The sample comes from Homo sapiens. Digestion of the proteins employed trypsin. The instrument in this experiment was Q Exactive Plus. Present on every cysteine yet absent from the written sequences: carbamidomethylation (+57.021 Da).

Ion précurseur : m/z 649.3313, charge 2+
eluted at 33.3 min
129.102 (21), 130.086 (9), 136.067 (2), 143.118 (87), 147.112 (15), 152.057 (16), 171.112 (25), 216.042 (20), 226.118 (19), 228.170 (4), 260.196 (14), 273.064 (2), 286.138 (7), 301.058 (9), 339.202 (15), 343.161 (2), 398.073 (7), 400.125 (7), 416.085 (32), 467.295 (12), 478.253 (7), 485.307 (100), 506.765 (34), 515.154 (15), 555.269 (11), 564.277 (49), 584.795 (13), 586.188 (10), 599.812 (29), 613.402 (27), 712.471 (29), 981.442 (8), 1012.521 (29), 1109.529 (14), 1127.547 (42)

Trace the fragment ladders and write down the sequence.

The neutral mass is 1296.648 Da for the 2+ precursor at m/z 649.3313.

Starting from water plus a proton (19.018), the y series reads from the C-terminus:
y1 147.112: +128.094 = K
y2 260.196: +113.084 = L/I
y4 485.307: +225.111 = tentatively P + Q, order unknown
y5 613.402: +128.095 = K
y6 712.471: +99.069 = V
y ion 1012.521: +300.050 = a gap, left open
y ion 1127.547: +115.026 = D
MH+ exceeds the last y ion by 170.11, corresponding to tentatively A + V, or G + L/I, order unknown

b series, reading in from the N-terminus, initial value a proton (1.007):
b2 171.112: +170.105 = tentatively A + V, or G + L/I, order unknown
b3 286.138: +115.026 = D
b4 343.161: +57.023 = G
b5 586.188: +243.027 = Y(+79.97)

So far the sequence reads [170.105]DGY(+79.97)VK[225.111]LK, with masses in place of the unread parts. Mass does not tell L from I, so L stands for either.

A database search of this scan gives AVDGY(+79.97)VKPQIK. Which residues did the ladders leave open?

170.105 Da is AV, whose residues add up to 170.106.
225.111 Da is PQ, whose residues add up to 225.111.
The whole peptide comes to 1296.648 Da, against 1296.648 measured.

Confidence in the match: 0.99
Peak labels: y1-H2O (129.102); y1-NH3 (130.086); a2 (143.118); y1 (147.112); b2 (171.112); immonium Y(ph) (216.042); internal-PQ (226.118); internal-VK (228.170); y2 (260.196); internal-GY(+79.97)-CO (273.064); b3 (286.138); internal-GY(+79.97) (301.058); internal-PQI (339.202); b4 (343.161); internal-GY(+79.97)V (400.125); internal-DGY(+79.97) (416.085); y4-H2O (467.295); y7++ (478.253); y4 (485.307); y8++ (506.765); internal-VDGY(+79.97) (515.154); y9-H2O++ (555.269); y9++ (564.277); b5 (586.188); y5 (613.402); y6 (712.471); y8 (1012.521); y9-H2O (1109.529); y9 (1127.547)